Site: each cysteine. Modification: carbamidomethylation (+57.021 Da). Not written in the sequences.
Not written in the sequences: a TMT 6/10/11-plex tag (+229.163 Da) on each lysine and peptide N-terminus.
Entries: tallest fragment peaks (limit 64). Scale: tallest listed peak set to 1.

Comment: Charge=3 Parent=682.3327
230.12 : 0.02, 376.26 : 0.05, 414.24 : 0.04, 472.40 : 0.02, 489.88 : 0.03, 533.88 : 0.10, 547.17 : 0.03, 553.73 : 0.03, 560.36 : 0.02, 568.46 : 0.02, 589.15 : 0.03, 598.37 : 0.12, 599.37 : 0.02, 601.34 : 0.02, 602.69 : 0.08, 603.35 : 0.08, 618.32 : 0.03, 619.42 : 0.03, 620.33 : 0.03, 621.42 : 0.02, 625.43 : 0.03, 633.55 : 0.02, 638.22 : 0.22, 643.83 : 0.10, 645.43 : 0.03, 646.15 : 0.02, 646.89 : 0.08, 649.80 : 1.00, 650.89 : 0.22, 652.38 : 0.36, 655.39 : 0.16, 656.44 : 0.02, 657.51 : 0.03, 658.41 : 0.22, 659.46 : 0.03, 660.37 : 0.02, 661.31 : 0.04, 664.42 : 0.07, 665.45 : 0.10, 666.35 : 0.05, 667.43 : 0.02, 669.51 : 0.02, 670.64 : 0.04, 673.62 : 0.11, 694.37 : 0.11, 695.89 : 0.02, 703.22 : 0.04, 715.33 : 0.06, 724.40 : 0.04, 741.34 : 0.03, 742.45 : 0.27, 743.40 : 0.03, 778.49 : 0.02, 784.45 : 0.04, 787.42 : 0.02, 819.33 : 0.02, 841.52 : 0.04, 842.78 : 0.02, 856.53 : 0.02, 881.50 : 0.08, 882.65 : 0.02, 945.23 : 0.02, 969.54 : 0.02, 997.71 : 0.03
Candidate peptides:
  AGNWPGS[Phospho]PQVSGPSPAAR (firm)
Molecular formula: C83[13C]4H135N25[15N]O29P
Monoisotopic mass: 2043.9730 Da
Taxon: Homo sapiens
Observed mass: 2043.976 Da
Order not fixed by the main ion series: A1-W4, P5-S7, P13-S14, P15-R18
Peak annotations: 414.24 (y4+); 533.88 (y11++); 568.46 (y12-H3PO4++); 598.37 (y6+); 599.37 (y6+ isotope); 638.22 (y7-NH3+); 645.43 (y14-H3PO4++); 646.89 (b11-H3PO4++); 649.80 (prec-H3PO4+++); 652.38 (b10++); 655.39 (y7+); 656.44 (y7+ isotope); 658.41 (b4+); 659.46 (b4+ isotope); 694.37 (y14++); 695.89 (b11++); 742.45 (y8+); 743.40 (y8+ isotope); 841.52 (y9+); 881.50 (b7-H3PO4+); 882.65 (b7-H3PO4+ isotope); 969.54 (y10+)

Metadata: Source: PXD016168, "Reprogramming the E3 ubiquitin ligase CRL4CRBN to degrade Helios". The sample was prepared from Homo sapiens. Conditions of this sample: run type: fraction series; strain: Jurkat; material: cells; health: T-cell acute lymphoblastic leukemia cell line; time: 4 hours; tmt channels: vehicle (DMSO) x3, ALV1 1 µM, ALV2 1 µM; fraction: 9. Digestion: trypsin. Tandem mass spectra were obtained on Orbitrap Fusion Lumos by means of CID fragmentation. Fragment tolerance: 0.5 m/z.